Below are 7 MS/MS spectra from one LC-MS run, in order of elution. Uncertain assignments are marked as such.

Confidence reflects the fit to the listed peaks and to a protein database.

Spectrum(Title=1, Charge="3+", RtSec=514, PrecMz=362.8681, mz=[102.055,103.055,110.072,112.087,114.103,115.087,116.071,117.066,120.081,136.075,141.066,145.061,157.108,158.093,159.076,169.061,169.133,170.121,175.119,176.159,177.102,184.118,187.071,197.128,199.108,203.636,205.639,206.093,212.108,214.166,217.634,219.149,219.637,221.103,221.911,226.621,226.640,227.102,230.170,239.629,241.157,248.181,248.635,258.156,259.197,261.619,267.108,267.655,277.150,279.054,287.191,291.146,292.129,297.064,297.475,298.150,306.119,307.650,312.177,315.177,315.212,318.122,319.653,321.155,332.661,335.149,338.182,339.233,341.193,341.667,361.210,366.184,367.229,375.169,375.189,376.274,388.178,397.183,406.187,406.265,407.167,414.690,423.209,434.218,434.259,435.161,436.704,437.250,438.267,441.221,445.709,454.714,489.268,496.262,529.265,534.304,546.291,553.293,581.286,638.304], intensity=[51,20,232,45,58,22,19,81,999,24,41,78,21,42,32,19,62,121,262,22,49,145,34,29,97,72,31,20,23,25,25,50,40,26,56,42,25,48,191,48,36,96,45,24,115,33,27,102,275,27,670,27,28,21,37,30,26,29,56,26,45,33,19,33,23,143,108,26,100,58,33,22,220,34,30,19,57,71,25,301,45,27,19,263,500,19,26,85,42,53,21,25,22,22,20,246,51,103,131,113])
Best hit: (+229.16)-HADPVYR
Probability correct: 95%
Error: +0.4 ppm | Cleavages seen: 6 of 6 | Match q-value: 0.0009 | Taxon: Oceanidesulfovibrio marinus | Residues whose order the peaks leave open: none
Fragment assignments: 110.072 imm(H), 112.087 imm(R-NH3), 136.075 imm(Y), 157.108 y1-H2O+, 158.093 y1-NH3+, 175.119 y1+, 184.118 b1++, 219.637 b2++, 230.170 whole tag, 267.655 y4++, 277.150 b3++, 321.155 y2-NH3+, 338.182 y2+, 339.233 a1+, 367.229 b1+, 437.250 y3+, 438.267 b2+, 534.304 y4+, 553.293 b3+

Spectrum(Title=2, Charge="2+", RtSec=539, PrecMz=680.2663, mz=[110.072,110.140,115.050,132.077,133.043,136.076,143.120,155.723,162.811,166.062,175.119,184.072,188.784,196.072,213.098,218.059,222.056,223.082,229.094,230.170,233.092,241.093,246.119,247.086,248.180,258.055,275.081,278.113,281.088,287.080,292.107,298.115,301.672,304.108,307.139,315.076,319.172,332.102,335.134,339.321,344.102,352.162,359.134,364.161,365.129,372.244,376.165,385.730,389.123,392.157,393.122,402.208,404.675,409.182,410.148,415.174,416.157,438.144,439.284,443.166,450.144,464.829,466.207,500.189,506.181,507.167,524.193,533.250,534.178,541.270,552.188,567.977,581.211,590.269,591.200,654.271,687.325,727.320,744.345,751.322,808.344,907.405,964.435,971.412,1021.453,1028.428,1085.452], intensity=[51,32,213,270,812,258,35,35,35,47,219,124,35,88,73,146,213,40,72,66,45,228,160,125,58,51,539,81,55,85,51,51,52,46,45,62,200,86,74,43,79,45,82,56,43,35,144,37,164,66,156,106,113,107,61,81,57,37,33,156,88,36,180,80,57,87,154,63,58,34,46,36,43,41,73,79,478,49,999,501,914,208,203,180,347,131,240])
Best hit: GGC(+57.02)GGYGPGMM(+15.99)GSR
Probability correct: 95%
Error: +1.1 ppm | Cleavages seen: 10 of 13 | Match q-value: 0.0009 | Residues whose order the peaks leave open: G9-M10, G12-S13
Fragment assignments: 115.050 b2+, 133.043 imm(C(cam)), 136.076 imm(Y), 175.119 y1+, 247.086 a3+, 275.081 b3+, 278.113 internal-GGY, 304.108 a4+, 319.172 y3+, 332.102 b4+, 335.134 internal-GGYG, 376.165 y7++, 389.123 b5+, 402.208 y4-CH4SO+, 404.675 y8++, 438.144 internal-C(+57.02)GGY, 466.207 y4+, 524.193 a6+, 533.250 y5-CH4SO+, 534.178 b6-H2O+, 552.188 b6+, 590.269 y6-CH4SO+, 591.200 b7-H2O+, 654.271 y6+, 687.325 y7-CH4SO+, 744.345 y8-CH4SO+, 751.322 y7+, 808.344 y8+, 907.405 y9-CH4SO+, 964.435 y10-CH4SO+, 971.412 y9+, 1021.453 y11-CH4SO+, 1028.428 y10+, 1085.452 y11+

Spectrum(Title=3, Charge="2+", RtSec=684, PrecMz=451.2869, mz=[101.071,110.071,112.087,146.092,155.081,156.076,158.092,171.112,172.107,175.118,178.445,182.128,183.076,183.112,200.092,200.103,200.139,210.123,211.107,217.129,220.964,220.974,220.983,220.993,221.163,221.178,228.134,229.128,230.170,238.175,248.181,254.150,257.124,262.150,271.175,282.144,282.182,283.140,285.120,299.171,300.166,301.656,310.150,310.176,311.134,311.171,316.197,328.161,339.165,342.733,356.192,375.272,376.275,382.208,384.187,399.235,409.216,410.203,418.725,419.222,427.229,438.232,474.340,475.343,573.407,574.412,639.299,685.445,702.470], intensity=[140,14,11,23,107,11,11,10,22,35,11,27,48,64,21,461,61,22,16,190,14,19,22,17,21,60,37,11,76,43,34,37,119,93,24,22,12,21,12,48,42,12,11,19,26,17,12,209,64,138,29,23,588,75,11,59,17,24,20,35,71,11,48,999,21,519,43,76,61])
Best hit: AGAQVVK(+229.16)
Probability correct: 90%
Error: -0.3 ppm | Cleavages seen: 4 of 6 | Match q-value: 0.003 | Taxon: Oceanidesulfovibrio marinus | Residues whose order the peaks leave open: A1-A3
Fragment assignments: 101.071 a2+, 172.107 a3+, 200.103 b3+, 200.139 internal-QV-CO, 228.134 internal-QV, 230.170 whole tag, 257.124 internal-GAQ, 299.171 internal-AQV, 300.166 a4+, 310.150 b4-H2O+, 311.134 b4-NH3+, 328.161 b4+, 356.192 internal-GAQV, 376.275 y1+, 399.235 a5+, 409.216 b5-H2O+, 410.203 b5-NH3+, 427.229 b5+, 475.343 y2+, 574.412 y3+, 685.445 y4-NH3+, 702.470 y4+

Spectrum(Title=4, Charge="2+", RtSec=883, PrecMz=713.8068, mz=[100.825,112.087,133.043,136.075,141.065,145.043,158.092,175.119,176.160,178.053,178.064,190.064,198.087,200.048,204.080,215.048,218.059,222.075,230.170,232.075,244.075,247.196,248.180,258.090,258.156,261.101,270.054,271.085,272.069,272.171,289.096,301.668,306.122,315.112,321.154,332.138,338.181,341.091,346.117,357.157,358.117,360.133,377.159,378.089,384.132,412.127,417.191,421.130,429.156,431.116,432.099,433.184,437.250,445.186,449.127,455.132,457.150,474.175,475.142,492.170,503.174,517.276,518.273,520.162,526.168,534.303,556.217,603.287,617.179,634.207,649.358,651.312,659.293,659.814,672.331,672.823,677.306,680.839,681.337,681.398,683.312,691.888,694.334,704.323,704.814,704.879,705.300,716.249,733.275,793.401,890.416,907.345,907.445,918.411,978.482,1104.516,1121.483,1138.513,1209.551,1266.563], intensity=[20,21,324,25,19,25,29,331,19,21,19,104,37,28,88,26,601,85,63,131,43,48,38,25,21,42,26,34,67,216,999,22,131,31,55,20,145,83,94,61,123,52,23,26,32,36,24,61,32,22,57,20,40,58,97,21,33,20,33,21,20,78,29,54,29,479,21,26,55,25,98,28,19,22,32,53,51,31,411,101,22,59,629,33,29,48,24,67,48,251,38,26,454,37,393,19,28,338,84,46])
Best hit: C(+57.02)GAC(+57.02)ANVC(+57.02)PVYR
Probability correct: 99%
Error: +2.7 ppm | Cleavages seen: 11 of 11 | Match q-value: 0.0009 | Residues whose order the peaks leave open: none
Fragment assignments: 112.087 imm(R-NH3), 133.043 a1+, 136.075 imm(Y), 158.092 y1-NH3+, 175.119 y1+, 190.064 a2+, 200.048 b2-H2O+, 204.080 internal-AC(+57.02)-CO, 218.059 b2+, 232.075 internal-AC(+57.02), 258.090 internal-C(+57.02)P, 261.101 a3+, 271.085 b3-H2O+, 289.096 b3+, 321.154 y2-NH3+, 338.181 y2+, 346.117 internal-C(+57.02)AN, 357.157 internal-VC(+57.02)P, 360.133 internal-GAC(+57.02)A, 421.130 a4+, 431.116 b4-H2O+, 437.250 y3+, 445.186 internal-C(+57.02)ANV, 449.127 b4+, 492.170 a5+, 517.276 y4-NH3+, 520.162 b5+, 534.303 y4+, 617.179 b6-NH3+, 634.207 b6+, 677.306 y5-NH3+, 694.334 y5+, 716.249 b7-NH3+, 733.275 b7+, 793.401 y6+, 890.416 y7-NH3+, 907.445 y7+, 978.482 y8+, 1121.483 y9-NH3+, 1138.513 y9+, 1209.551 y10+, 1266.563 y11+

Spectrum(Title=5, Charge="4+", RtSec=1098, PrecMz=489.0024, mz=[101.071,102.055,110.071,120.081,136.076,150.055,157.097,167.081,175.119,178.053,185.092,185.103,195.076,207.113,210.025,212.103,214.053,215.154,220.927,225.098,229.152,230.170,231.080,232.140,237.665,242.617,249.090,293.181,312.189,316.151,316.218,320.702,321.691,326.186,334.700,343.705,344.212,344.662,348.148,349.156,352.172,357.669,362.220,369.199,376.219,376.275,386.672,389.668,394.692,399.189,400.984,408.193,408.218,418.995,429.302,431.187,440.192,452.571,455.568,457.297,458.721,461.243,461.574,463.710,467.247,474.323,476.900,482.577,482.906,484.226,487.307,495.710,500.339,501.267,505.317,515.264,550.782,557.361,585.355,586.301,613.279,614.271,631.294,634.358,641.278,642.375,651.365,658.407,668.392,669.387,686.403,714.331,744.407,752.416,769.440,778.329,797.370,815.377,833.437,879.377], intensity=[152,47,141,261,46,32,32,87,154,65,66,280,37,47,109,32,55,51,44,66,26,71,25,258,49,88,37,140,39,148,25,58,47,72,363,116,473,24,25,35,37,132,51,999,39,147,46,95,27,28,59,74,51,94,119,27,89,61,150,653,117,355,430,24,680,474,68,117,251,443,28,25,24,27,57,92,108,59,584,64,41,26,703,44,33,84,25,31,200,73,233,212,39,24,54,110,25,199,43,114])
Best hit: (+229.16)-EYHEQLAAM(+15.99)EEK(+229.16) isolated at M+1
Probability correct: 80%
Alternative assignments: something else (20%)
Fragment assignments: 101.071 imm(Q), 102.055 imm(E), 110.071 imm(H), 136.076 imm(Y), 230.170 whole tag, 376.275 y1+, 394.692 b4++, 458.721 b5++, 487.307 y2-H2O+, 505.317 y2+, 515.264 b6++, 550.782 b7++, 586.301 b8++, 634.358 y3+

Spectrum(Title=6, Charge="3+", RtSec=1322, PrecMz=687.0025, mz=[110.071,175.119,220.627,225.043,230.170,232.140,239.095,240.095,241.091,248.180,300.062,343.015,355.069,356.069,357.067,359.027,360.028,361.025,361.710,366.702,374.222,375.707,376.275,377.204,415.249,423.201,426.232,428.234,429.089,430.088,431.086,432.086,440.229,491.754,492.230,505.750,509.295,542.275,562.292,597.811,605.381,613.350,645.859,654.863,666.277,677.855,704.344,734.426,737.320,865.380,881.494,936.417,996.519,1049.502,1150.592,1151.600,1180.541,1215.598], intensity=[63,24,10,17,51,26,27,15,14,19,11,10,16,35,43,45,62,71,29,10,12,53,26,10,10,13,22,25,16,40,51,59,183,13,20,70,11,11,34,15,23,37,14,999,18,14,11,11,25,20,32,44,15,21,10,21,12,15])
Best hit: (+229.16)-NAPTHEMLAQASEW(+31.99)GR
Probability correct: 85%
Alternative assignments: something else (15%)
Error: +3.2 ppm | Cleavages seen: 11 of 15 | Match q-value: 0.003 | Taxon: Oceanidesulfovibrio marinus | Residues whose order the peaks leave open: N1-A2, P3-T4, S12-W14
Fragment assignments: 110.071 imm(H), 175.119 y1+, 230.170 whole tag, 232.140 y2+, 366.702 b5-H2O++, 375.707 b5++, 415.249 b2+, 440.229 b6++, 505.750 b7++, 562.292 b8++, 597.811 b9++, 613.350 b4+, 666.277 y5+, 737.320 y6+, 865.380 y7+, 936.417 y8+, 1049.502 y9+, 1180.541 y10+

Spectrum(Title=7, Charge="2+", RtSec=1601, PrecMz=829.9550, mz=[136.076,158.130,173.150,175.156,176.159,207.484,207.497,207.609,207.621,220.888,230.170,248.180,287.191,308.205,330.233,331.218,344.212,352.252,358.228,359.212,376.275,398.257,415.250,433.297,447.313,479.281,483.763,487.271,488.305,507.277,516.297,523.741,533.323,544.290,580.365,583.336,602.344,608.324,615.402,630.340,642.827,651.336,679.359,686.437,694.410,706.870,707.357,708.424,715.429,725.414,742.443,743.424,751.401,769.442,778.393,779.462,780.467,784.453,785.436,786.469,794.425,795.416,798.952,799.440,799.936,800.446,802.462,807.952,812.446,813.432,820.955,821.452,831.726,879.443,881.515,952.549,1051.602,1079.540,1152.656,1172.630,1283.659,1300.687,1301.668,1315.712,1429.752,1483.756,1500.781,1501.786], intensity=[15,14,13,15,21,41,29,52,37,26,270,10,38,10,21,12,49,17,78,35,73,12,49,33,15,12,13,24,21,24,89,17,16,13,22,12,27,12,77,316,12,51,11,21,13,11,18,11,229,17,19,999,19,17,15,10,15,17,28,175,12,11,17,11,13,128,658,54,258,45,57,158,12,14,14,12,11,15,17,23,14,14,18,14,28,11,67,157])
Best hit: (+229.16)-EQGYATAQFGK(+229.16) isolated at M+1
Probability correct: 90%
Cleavages seen: 10 of 10 | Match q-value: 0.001 | Residues whose order the peaks leave open: none
Fragment assignments: 136.076 imm(Y), 230.170 whole tag, 331.218 a1+, 359.212 b1+, 376.275 y1+, 433.297 y2+, 487.271 b2+, 516.297 a3+, 544.290 b3+, 580.365 y3+, 679.359 a4+, 707.357 b4+, 708.424 y4+, 778.393 b5+, 779.462 y5+, 780.467 y5+ isotope, 879.443 b6+

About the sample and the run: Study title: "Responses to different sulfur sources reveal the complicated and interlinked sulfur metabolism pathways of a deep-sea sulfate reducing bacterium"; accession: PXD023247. Organism: Oceanidesulfovibrio marinus. Sample conditions: run type: fraction series; strain: CS1; material: cells. Proteins were cut into peptides with trypsin. The spectra come from Q Exactive Plus, and fragmentation was by HCD.